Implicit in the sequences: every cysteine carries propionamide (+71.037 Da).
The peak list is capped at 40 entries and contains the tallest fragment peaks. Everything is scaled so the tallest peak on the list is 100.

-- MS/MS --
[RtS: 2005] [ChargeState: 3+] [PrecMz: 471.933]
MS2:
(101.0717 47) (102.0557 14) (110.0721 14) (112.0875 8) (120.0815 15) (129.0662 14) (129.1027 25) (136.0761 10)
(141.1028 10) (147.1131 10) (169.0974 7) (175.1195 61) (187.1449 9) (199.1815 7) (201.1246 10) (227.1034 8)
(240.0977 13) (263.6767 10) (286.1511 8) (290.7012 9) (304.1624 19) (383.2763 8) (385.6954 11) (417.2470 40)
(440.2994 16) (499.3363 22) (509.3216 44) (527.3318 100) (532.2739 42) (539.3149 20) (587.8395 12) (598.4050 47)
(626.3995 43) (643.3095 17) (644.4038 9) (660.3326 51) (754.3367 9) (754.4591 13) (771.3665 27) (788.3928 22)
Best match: RLLGSVQQDLER (99%)
Elemental formula: C59H104N20O20
Monoisotopic mass: 1412.7736 Da
Intensity explained: 75%
From protein: Pre-B-cell leukemia transcription factor-interacting protein 1 (PBXIP1, Q96AQ6)
Position in protein: 403-414
Protein's organism: Homo sapiens
Neutral mass: 1412.777 Da
Interpreted peaks: {"b5+": 527.3318, "y1+": 175.1195, "y5+": 660.3326, "immonium Q": 101.0717, "a6+": 598.4050, "b5-H2O+": 509.3216, "b6+": 626.3995, "y4+": 532.2739, "y3+": 417.2470, "y6-NH3+": 771.3665, "y6+": 788.3928, "a5+": 499.3363, "y2+": 304.1624, "y5-NH3+": 643.3095, "b4+": 440.2994, "immonium E": 102.0557, "b7+": 754.4591, "y6-H2O++": 385.6954, "y2-H2O+": 286.1511, "b3+": 383.2763, "immonium R-NH3": 112.0875}

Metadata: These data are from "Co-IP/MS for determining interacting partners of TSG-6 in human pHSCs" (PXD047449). Species sampled: Homo sapiens. Experimental condition: material: primary hepatic stellate cells; treatment: vehicle (PBS); time: 2 h; extract: anti-His tag co-immunoprecipitation. Protein digestion was performed with trypsin. Spectra were acquired by HCD fragmentation; the instrument was Orbitrap Fusion.